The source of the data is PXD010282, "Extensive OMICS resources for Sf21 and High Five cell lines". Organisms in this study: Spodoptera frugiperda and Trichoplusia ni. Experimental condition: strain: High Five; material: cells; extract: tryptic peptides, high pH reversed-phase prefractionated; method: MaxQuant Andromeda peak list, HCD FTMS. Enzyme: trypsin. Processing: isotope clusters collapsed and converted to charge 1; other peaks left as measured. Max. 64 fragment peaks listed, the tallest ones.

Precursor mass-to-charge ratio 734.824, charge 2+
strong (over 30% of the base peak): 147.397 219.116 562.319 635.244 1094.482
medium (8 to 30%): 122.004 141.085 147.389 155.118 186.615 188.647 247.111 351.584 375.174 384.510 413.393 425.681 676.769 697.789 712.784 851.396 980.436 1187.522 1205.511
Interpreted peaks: y(5) at 635.244; y(9) at 1094.482; b(3) at 375.174
Ranked matches:
* RMSVSIC[Carbamidomethyl]EDDEK, 0.60
* anything else, 0.40
Observed mass: 1467.633 Da